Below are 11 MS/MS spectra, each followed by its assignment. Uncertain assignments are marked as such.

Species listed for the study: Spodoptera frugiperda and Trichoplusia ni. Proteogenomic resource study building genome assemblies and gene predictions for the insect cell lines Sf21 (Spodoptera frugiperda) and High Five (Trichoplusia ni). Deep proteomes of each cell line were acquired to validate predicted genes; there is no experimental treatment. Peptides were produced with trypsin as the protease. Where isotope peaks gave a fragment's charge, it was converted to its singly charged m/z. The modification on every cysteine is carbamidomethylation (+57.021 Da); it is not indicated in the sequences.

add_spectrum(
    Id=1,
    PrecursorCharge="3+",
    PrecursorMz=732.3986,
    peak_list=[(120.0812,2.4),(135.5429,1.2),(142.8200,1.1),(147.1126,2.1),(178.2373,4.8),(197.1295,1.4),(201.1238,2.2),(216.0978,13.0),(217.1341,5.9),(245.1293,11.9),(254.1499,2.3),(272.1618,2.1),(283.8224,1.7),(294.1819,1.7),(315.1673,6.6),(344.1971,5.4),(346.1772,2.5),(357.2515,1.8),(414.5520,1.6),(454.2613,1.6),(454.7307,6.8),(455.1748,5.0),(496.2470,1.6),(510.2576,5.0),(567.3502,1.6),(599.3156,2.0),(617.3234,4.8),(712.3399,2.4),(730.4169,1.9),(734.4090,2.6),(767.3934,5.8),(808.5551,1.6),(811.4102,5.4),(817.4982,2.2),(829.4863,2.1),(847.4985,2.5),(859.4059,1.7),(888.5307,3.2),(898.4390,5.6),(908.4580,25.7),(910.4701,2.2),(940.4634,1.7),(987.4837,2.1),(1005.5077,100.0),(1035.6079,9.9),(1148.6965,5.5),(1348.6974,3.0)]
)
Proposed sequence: LSAIYSLVPFVPPSLDMAFK 0.90
Calculated monoisotopic mass: 2194.1748 Da
Mass error: -0.4 ppm
Share of listed intensity explained: 68%
Identified fragments: y1 = 147.1126; y2 = 294.1819; y7 = 811.4102; y8 = 908.4580; y8^2 = 454.7307; y9 = 1005.5077; y12 = 1348.6974; b2 = 201.1238; b3 = 272.1618; b8 = 847.4985; b3-H2O = 254.1499; b6-H2O = 617.3234; b7-H2O = 730.4169; b8-H2O = 829.4863; internal VP = 197.1295; internal PF-CO = 217.1341; internal PF = 245.1293; internal VPF = 344.1971; internal PPSLD = 510.2576; immonium F = 120.0812

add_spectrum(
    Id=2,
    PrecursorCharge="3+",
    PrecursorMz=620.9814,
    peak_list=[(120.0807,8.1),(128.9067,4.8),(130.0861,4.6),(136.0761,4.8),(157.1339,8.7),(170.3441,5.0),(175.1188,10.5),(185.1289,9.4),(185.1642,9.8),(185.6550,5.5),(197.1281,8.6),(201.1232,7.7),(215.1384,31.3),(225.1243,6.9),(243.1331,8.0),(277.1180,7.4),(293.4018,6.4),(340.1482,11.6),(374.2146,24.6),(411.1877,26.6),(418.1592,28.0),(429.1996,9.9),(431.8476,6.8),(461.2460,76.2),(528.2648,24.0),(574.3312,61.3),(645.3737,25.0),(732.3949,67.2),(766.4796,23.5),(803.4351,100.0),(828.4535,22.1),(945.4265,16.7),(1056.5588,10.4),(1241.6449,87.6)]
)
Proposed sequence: EIDAVSTNDIASALSGAAR 0.99
Calculated monoisotopic mass: 1859.9225 Da
Mass error: -0.1 ppm
Share of listed intensity explained: 72%
Identified fragments: y1 = 175.1188; y4 = 374.2146; y5 = 461.2460; y6 = 574.3312; y7 = 645.3737; y8 = 732.3949; y9 = 803.4351; b2 = 243.1331; b4 = 429.1996; b5 = 528.2648; b9 = 945.4265; b2-H2O = 225.1243; b3-H2O = 340.1482; b4-H2O = 411.1877; a2 = 215.1384; internal IA-CO = 157.1339; internal IA = 185.1289; internal LS = 201.1232; internal STND = 418.1592

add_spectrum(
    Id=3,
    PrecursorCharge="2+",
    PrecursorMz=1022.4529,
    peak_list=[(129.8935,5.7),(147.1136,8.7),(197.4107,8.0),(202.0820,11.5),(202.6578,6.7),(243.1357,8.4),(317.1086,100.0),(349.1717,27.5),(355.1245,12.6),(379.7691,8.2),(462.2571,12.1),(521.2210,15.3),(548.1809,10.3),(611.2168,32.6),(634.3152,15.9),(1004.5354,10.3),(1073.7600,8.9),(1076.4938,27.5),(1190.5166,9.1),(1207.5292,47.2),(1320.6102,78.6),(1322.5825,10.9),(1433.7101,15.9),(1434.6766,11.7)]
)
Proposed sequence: SNDMYIIMNNQEEISDK 0.99
Calculated monoisotopic mass: 2042.8925 Da
Mass error: -0.6 ppm
Share of listed intensity explained: 75%
Identified fragments: y1 = 147.1136; y3 = 349.1717; y4 = 462.2571; y9 = 1076.4938; y10 = 1207.5292; y11 = 1320.6102; y12 = 1433.7101; b2 = 202.0820; b3 = 317.1086; b5 = 611.2168; y10-NH3 = 1190.5166; internal EI = 243.1357

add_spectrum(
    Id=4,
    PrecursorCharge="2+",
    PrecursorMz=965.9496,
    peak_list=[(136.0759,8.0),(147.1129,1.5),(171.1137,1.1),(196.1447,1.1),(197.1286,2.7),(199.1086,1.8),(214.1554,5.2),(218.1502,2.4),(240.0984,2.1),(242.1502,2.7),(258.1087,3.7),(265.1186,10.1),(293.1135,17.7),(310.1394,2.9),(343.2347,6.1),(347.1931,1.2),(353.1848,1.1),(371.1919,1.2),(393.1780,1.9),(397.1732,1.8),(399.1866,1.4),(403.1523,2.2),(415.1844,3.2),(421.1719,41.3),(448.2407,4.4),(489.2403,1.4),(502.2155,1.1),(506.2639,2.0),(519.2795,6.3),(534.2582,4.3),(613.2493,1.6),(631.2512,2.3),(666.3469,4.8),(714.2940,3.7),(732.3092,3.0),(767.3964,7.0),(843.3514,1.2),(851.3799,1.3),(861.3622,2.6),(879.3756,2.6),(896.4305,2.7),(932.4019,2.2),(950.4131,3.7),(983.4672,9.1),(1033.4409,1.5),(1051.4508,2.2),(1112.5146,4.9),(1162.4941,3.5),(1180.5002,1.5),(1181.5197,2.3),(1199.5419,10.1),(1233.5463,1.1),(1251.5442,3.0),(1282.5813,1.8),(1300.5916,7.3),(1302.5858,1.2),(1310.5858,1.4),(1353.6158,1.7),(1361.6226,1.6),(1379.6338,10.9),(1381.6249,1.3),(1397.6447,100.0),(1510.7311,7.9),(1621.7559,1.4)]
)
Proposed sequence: YEQLPTSESETFATEAK 0.99
Calculated monoisotopic mass: 1929.8844 Da
Mass error: +0.1 ppm
Share of listed intensity explained: 82%
Identified fragments: y1 = 147.1129; y2 = 218.1502; y3 = 347.1931; y4 = 448.2407; y5 = 519.2795; y6 = 666.3469; y7 = 767.3964; y8 = 896.4305; y9 = 983.4672; y10 = 1112.5146; y11 = 1199.5419; y12 = 1300.5916; y13 = 1397.6447; y14 = 1510.7311; b2 = 293.1135; b3 = 421.1719; b4 = 534.2582; y12-H2O = 1282.5813; y13-H2O = 1379.6338; y15-NH3 = 1621.7559; a2 = 265.1186; a3 = 393.1780; a4 = 506.2639; internal PT-CO = 171.1137; internal PT = 199.1086; internal QL-CO = 214.1554; internal EQ-H2O = 240.0984; internal QL = 242.1502; internal EQ = 258.1087; internal EQL-H2O = 353.1848; internal EQL = 371.1919; internal PTSE = 415.1844; internal PTSES = 502.2155; immonium Y = 136.0759

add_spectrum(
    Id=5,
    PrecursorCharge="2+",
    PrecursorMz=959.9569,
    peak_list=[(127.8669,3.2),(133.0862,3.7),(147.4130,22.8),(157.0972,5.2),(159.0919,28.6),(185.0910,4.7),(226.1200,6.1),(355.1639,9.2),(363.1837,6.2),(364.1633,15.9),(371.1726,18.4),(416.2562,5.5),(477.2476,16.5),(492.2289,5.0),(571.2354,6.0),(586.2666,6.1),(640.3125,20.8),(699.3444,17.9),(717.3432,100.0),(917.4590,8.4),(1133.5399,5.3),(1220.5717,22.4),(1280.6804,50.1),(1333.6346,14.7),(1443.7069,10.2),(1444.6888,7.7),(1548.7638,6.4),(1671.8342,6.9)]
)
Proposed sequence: SPWSQLSSESLPQETDK 0.99
Calculated monoisotopic mass: 1917.8956 Da
Mass error: +1.9 ppm
Share of listed intensity explained: 67%
Identified fragments: y3 = 363.1837; y4 = 492.2289; y6 = 717.3432; y8 = 917.4590; y10 = 1133.5399; y11 = 1220.5717; y12 = 1333.6346; y14 = 1548.7638; b2 = 185.0910; b3 = 371.1726; b5 = 586.2666; b6 = 699.3444; y13-H2O = 1443.7069; y13-NH3 = 1444.6888; a2 = 157.0972; internal PQ = 226.1200; internal PQE = 355.1639; internal PQETD = 571.2354; immonium W = 159.0919

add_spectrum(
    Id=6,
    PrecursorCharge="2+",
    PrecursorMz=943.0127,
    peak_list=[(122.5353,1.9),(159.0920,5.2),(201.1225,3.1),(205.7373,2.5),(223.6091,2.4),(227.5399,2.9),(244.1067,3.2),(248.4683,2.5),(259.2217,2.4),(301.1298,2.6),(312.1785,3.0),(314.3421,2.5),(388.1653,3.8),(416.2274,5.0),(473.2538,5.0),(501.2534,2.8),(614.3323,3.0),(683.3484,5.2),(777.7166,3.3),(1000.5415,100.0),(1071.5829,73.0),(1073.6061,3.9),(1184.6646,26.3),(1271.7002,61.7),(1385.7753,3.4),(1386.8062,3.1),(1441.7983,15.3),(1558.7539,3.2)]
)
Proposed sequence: LSGWGLSIAPETVNLTAR 0.90
Calculated monoisotopic mass: 1884.0105 Da
Mass error: +0.2 ppm
Share of listed intensity explained: 88%
Identified fragments: y9 = 1000.5415; y10 = 1071.5829; y11 = 1184.6646; y12 = 1271.7002; y14 = 1441.7983; b2 = 201.1225; b5 = 501.2534; b6 = 614.3323; b7-H2O = 683.3484; a5 = 473.2538; internal GW = 244.1067; internal GWG = 301.1298; internal SGWG = 388.1653; immonium W = 159.0920

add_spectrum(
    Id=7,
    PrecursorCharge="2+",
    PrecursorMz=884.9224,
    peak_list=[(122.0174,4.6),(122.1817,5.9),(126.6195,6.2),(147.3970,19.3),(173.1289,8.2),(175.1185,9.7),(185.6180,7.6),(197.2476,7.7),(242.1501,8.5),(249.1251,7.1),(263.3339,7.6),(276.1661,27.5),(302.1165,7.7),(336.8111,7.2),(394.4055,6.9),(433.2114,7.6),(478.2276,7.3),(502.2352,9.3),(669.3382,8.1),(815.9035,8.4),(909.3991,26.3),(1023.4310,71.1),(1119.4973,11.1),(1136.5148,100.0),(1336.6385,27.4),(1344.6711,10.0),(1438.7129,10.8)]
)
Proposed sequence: ISMTSILNSTENSDTR 0.90
Calculated monoisotopic mass: 1767.8309 Da
Mass error: -0.4 ppm
Share of listed intensity explained: 70%
Identified fragments: y1 = 175.1185; y2 = 276.1661; y4 = 478.2276; y8 = 909.3991; y9 = 1023.4310; y10 = 1136.5148; y12 = 1336.6385; b4 = 433.2114; y10-NH3 = 1119.4973; b5-H2O = 502.2352; a2 = 173.1289

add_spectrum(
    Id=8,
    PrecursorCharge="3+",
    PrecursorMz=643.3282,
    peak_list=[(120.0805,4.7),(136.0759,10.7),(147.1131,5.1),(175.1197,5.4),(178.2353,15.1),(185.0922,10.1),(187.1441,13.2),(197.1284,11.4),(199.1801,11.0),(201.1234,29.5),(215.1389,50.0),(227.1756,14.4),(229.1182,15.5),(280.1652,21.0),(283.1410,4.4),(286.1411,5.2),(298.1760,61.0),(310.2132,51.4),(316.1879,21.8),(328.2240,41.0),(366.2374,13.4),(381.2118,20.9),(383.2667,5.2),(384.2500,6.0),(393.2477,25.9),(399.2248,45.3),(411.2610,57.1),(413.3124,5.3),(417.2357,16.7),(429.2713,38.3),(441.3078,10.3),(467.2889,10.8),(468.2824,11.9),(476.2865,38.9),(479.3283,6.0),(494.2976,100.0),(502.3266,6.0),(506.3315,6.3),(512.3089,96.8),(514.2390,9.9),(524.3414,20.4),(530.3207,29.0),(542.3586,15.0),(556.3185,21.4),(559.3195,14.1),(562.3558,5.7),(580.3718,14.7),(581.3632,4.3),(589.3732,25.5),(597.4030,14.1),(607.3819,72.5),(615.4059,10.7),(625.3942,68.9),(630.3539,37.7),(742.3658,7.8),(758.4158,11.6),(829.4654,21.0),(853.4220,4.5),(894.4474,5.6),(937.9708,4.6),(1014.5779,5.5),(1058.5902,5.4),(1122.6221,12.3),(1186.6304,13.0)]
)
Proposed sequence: VEGAFHTPLM[Oxidation]AQAEAALR 0.90
Calculated monoisotopic mass: 1926.9622 Da
Mass error: +0.3 ppm
Share of listed intensity explained: 14%
Identified fragments: y1 = 175.1197; y5 = 559.3195; y5^2 = 280.1652; y6 = 630.3539; y7 = 758.4158; y8 = 829.4654; y11 = 1186.6304; b2 = 229.1182; b3 = 286.1411; b7 = 742.3658; a2 = 201.1234; immonium F = 120.0805

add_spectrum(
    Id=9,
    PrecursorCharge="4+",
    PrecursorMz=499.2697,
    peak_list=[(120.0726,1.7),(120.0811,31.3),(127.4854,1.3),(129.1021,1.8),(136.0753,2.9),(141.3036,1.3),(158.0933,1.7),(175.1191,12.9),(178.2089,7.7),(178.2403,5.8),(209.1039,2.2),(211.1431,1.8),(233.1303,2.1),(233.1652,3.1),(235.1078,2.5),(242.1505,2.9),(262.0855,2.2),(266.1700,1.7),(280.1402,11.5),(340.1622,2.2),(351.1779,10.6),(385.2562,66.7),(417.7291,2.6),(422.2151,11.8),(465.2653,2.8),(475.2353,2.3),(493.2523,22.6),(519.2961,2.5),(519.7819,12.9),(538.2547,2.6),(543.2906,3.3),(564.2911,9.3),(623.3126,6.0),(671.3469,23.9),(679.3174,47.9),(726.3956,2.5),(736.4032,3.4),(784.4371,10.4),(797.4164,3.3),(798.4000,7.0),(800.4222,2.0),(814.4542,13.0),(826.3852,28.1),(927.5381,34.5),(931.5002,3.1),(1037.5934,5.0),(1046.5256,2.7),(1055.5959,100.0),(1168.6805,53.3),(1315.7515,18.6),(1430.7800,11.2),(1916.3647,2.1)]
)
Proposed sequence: AAHAAAADFLQLASRDPLR 0.99
Calculated monoisotopic mass: 1993.0494 Da
Mass error: +0.2 ppm
Share of listed intensity explained: 80%
Identified fragments: y1 = 175.1191; y3 = 385.2562; y7 = 814.4542; y8 = 927.5381; y9 = 1055.5959; y10 = 1168.6805; y11 = 1315.7515; y12 = 1430.7800; b3 = 280.1402; b4 = 351.1779; b5 = 422.2151; b6 = 493.2523; b7 = 564.2911; b8 = 679.3174; b8^2 = 340.1622; b9 = 826.3852; y1-NH3 = 158.0933; y6-NH3 = 726.3956; y9-H2O = 1037.5934; y9-H2O^2 = 519.2961; internal AH = 209.1039; internal PL = 211.1431; internal LQ = 242.1505; immonium F = 120.0811

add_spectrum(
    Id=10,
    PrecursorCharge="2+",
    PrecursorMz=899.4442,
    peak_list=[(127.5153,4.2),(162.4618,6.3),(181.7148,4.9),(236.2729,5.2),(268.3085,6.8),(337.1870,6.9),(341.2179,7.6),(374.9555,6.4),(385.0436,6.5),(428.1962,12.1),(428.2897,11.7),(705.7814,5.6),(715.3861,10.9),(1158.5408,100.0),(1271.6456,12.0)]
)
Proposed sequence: VPACVLPCGEPALVCR 0.90
Calculated monoisotopic mass: 1796.8736 Da
Mass error: +0.2 ppm
Share of listed intensity explained: 65%
Identified fragments: y6 = 715.3861; y10 = 1158.5408; y11 = 1271.6456; b4 = 428.1962

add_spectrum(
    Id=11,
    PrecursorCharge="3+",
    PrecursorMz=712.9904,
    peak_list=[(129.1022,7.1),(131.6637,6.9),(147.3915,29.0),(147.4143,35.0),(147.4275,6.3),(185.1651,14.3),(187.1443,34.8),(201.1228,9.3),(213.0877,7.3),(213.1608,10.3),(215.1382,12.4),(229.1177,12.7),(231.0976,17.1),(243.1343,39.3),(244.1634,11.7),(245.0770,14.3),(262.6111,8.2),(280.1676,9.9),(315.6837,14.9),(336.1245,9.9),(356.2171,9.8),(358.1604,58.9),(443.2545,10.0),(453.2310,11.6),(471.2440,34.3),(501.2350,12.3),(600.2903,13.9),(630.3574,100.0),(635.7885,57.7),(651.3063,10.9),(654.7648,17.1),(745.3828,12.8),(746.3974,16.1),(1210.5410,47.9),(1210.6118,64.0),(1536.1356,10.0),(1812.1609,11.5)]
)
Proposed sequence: TEYGDIDPDTGDIDPSTAVR 0.60
Identified fragments: y6 = 630.3574; y6^2 = 315.6837; y7 = 745.3828; b2 = 231.0976; b2-H2O = 213.0877